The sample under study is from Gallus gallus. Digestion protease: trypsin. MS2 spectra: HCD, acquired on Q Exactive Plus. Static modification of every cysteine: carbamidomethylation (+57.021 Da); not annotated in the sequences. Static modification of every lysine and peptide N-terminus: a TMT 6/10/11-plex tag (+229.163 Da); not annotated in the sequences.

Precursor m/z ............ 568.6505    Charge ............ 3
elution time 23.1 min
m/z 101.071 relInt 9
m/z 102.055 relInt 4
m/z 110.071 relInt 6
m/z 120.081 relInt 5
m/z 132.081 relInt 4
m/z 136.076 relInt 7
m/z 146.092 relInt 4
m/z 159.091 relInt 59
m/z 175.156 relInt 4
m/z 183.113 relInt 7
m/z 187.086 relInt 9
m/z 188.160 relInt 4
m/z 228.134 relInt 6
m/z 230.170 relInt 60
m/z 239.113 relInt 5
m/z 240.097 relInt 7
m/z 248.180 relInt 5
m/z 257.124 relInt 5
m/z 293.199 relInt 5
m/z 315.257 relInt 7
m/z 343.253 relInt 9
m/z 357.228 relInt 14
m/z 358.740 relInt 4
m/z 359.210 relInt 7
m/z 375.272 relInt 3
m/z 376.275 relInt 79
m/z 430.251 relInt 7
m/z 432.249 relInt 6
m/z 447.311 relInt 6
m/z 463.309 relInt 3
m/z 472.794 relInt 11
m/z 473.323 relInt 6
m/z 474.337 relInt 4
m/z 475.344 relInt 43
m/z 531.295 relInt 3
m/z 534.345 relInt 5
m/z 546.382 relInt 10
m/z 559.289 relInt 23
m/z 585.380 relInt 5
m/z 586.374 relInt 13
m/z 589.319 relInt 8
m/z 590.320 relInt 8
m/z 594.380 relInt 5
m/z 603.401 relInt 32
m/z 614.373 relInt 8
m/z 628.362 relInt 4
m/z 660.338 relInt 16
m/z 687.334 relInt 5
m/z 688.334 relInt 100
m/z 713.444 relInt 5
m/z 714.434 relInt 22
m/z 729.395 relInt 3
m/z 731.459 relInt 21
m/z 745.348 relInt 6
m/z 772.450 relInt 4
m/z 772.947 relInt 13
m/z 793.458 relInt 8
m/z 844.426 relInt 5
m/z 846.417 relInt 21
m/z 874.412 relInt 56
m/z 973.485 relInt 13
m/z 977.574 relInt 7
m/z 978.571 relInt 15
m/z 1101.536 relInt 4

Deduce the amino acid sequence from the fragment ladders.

The uncharged mass of the precursor at m/z 568.6505 (3+) is 1702.930 Da.

Start at 19.018 (water plus a proton) and follow the y series from the C-terminus:
y1 376.275: +357.257 = K(+229.16)
y2 475.344: +99.069 = V
y3 603.401: +128.057 = Q
y4 731.459: +128.058 = Q
Last y ion to MH+: 972.48 = a gap, left open

b series | from N-terminus | start H+ (1.007):
b1 359.210: +358.203 = E with the terminal +229.16
b2 430.251: +71.041 = A
b3 559.289: +129.038 = E
b4 688.334: +129.045 = E
b5 874.412: +186.078 = W
b6 973.485: +99.073 = V
b7 1101.536: +128.051 = Q
Between the last b ion and the whole peptide (MH+ - H2O): 584.39 = a gap, left open

EAEEWVQQVK, calculated mass 1702.930 Da, is the peptide that was matched.

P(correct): 99%
Peak assignments: {"376.275": "y1 +K", "475.344": "y2 +V", "603.401": "y3 +Q", "731.459": "y4 +Q", "359.210": "b1 +E", "430.251": "b2 +A", "559.289": "b3 +E", "688.334": "b4 +E", "874.412": "b5 +W", "973.485": "b6 +V", "1101.536": "b7 +Q", "586.374": "y3-NH3", "713.444": "y4-H2O", "714.434": "y4-NH3", "531.295": "a3", "660.338": "a4", "846.417": "a5", "228.134": "int(VQ)", "257.124": "int(QQ)", "101.071": "imm Q", "102.055": "imm E", "159.091": "imm W", "230.170": "tag ion"}